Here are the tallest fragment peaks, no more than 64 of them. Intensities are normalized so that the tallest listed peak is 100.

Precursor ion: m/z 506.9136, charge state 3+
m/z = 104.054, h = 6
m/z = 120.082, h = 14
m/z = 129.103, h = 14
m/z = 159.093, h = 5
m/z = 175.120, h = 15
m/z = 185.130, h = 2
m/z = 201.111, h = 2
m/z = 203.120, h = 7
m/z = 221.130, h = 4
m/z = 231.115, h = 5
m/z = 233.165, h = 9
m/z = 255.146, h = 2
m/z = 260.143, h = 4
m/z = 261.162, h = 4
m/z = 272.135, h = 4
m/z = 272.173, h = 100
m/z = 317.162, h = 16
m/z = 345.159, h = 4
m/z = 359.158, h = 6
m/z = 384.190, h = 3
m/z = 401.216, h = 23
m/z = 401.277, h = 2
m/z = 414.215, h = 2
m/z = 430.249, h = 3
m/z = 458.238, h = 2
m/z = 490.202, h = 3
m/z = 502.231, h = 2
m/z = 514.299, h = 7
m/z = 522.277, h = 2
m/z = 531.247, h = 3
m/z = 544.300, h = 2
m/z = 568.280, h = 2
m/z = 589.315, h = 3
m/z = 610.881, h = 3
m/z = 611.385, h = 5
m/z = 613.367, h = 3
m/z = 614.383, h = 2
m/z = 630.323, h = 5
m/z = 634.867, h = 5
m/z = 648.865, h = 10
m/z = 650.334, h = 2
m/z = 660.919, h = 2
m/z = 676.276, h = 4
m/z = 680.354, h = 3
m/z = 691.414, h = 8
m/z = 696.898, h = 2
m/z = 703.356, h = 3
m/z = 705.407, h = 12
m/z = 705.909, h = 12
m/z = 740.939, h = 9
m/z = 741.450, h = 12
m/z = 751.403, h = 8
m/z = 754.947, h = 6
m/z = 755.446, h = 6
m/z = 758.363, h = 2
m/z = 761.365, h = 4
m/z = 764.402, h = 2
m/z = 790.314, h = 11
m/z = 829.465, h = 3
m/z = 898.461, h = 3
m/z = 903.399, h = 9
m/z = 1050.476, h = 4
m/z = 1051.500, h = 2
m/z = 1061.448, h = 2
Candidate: GGT(-18.01)FINWMKDDPR
P(correct): 0.80
Fragment ions:
104.054,imm(M)
120.082,imm(F)
159.093,imm(W)
175.120,y(1)
255.146,y(2)-NH3
272.173,y(2)
317.162,a(4)
345.159,b(4)
359.158,internal KDD
414.215,internal INW
430.249,a(5)
458.238,b(5)
490.202,internal MKDD
502.231,y(4)
531.247,y(8)^2+
630.323,y(5)
758.363,b(7)
761.365,y(6)

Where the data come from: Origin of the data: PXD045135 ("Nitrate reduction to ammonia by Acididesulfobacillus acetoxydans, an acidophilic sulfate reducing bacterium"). Sample species: Acididesulfobacillus acetoxydans. The sample: strain: DSM 29876; material: cells; medium: anoxic basal medium with glycerol and yeast extract; time: mid-exponential phase; treatment: sulfate as electron acceptor (20 mM sulfate). Digestion protease: trypsin. Which instrument and fragmentation? Orbitrap Exploris 480 and HCD.